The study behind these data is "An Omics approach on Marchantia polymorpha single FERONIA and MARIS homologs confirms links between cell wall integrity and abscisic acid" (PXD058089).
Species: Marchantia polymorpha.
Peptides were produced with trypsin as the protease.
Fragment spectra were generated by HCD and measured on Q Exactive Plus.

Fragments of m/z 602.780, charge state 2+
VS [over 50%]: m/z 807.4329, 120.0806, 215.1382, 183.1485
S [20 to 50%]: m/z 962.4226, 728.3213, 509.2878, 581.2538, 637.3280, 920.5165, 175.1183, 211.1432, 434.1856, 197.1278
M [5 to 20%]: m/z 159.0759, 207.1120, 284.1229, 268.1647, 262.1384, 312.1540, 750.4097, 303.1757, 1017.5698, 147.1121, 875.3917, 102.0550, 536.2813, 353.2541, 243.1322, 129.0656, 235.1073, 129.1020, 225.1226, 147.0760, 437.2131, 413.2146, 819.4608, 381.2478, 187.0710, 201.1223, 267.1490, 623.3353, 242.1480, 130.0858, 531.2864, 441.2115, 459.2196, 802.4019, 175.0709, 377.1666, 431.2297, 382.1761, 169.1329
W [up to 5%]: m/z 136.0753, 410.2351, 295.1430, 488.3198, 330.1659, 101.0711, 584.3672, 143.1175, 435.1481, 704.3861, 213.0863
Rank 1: EISFFFGDDK
Conf.: firm
Mods: none | Explained intensity: 40% | Bond coverage: 8 of 9 | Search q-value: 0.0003 | Precursor neutral mass: 1203.545 Da
Matched peaks: y1 at 147.1121 | y2 at 262.1384 | y3 at 377.1666 | y4 at 434.1856 | y5 at 581.2538 | y6 at 728.3213 | y7 at 875.3917 | y8 at 962.4226 | b2 at 243.1322 | b3 at 330.1659 | y1-H2O at 129.1020 | y1-NH3 at 130.0858 | b2-H2O at 225.1226 | b3-H2O at 312.1540 | b4-H2O at 459.2196 | a1 at 102.0550 | a2 at 215.1382 | internal-SFF at 382.1761 | internal-FGDD at 435.1481 | imm F at 120.0806